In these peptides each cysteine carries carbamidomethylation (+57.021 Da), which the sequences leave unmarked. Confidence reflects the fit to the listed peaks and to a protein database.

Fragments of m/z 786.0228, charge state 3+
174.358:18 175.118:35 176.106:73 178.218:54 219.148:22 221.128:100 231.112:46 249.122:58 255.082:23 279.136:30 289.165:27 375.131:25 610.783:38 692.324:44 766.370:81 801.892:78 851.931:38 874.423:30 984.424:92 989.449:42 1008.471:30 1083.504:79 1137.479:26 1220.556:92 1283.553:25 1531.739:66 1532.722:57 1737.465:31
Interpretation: FTMDCVAPTIHVYEHHENR (prob. 99%)
Molecular formula: C102H150N30O31S2
Calculated monoisotopic mass: 2355.0525 Da
Mass error: -2.5 ppm
Neutral mass: 2355.047 Da
Peak identities: 175.12 y1 | 221.13 a2 | 231.11 b2-H2O | 249.12 b2 | 289.17 y2 | 375.13 int DCV | 610.78 y9^2 | 692.32 y5 | 766.37 y12^2 | 801.89 y13^2 | 984.42 y7 | 1083.50 y8 | 1220.56 y9 | 1531.74 y12

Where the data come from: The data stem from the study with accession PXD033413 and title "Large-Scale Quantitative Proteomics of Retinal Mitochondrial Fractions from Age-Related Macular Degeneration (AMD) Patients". Species: Homo sapiens. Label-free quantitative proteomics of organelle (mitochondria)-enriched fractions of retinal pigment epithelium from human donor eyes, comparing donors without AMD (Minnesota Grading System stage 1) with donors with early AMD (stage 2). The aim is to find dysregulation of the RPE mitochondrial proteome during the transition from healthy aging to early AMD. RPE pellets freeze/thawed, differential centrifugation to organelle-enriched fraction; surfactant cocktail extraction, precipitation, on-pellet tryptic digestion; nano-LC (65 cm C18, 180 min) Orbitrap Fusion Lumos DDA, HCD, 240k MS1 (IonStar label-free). Sample details: material: retinal pigment epithelium, organelle-enriched fraction; clinical group: no AMD (Minnesota Grading System stage 1). Peptides were produced with trypsin as the protease. The spectra were recorded on Orbitrap Fusion Lumos.